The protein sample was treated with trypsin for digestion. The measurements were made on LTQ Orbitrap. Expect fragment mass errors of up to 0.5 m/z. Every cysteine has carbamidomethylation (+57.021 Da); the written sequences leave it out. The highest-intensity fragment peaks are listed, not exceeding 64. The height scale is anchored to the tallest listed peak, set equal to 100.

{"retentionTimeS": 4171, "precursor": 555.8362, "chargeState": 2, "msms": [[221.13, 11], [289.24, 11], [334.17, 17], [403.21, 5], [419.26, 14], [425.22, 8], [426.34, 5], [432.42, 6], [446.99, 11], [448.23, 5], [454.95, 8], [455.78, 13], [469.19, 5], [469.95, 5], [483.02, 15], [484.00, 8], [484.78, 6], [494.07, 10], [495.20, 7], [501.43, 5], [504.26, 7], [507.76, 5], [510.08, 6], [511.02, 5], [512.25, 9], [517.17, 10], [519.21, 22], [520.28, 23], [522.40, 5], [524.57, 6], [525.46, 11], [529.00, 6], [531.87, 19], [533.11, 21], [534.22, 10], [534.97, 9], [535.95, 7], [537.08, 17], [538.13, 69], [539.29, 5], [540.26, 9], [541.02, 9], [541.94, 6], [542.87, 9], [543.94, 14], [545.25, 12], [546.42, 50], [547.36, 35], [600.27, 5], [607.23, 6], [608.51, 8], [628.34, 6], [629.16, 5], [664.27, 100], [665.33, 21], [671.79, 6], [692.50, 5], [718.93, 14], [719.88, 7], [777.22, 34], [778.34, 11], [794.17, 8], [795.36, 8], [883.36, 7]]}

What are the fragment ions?
494.07 [y5] | 607.23 [y6] | 664.27 [y7] | 777.22 [y8] | 221.13 [b2] | 334.17 [b3] | 446.99 [b4] | 504.26 [b5] | 883.36 [b9-H2O] | 546.42 [prec-H2O 2+] | 665.33 [y7 13C] | 778.34 [y8 13C]

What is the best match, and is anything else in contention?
{"YGLIGLNGIGK(+6.02)": "98%"}

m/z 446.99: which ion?
Peak m/z 446.99 -> b4: the first 4 residues (YGLI), charge 1+.

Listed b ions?
b2, b3, b4 and b5.